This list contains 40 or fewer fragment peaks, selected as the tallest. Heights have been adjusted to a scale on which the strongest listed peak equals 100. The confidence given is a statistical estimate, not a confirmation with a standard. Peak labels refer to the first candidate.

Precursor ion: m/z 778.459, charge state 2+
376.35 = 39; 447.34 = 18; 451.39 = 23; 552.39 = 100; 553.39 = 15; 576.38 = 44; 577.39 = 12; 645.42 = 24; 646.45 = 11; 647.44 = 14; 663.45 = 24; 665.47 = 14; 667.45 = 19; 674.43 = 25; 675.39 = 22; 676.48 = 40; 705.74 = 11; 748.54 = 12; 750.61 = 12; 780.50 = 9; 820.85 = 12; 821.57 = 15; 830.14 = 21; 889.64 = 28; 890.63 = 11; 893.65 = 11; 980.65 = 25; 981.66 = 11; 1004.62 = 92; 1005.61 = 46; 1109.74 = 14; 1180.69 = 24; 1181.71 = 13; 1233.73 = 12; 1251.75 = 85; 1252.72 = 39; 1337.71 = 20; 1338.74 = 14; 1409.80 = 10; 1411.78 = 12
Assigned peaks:
451.39,y1 +K[iTRAQ8plex]
552.39,y2 +T
667.45,y3 +D
780.50,y4 +I
893.65,y5 +I
980.65,y6 +S
1109.74,y7 +E
1180.69,y8 +A
376.35,b1 +[iTRAQ8plex]-A
447.34,b2 +A
576.38,b3 +E
663.45,b4 +S
889.64,b6 +II
1004.62,b7 +D
645.42,b4-H2O
748.54,a5
553.39,y2 isotope
577.39,b3 isotope
646.45,b4-H2O isotope
890.63,b6 isotope
981.66,y6 isotope
1005.61,b7 isotope
1181.71,y8 isotope
Proposed sequence: [iTRAQ8plex]-AAESIIDTK[iTRAQ8plex]
Certainty: secure, 99%
PTMs: an iTRAQ 8-plex tag on the N-terminus and an iTRAQ 8-plex tag on K9
Formula: C54[13C]14H118N16[15N]2O22
Monoisotopic mass: 1554.9078 Da
Intensity explained: 62%
Cleavages seen: 8 of 8
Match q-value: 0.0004
Protein match: RNA polymerase I subunit E (Polr1e, F7ESP7)
Position in protein: 186-194
Observed mass: 1554.903 Da

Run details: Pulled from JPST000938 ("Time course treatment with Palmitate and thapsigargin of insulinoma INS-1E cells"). Species sampled: Rattus rattus. Sample details: material: INS-1E insulinoma cells; strain: INS-1E. The proteins had been digested by trypsin. Instrument: LTQ Orbitrap Velos (fragmentation by CID). Fragment tolerance: 0.5 m/z.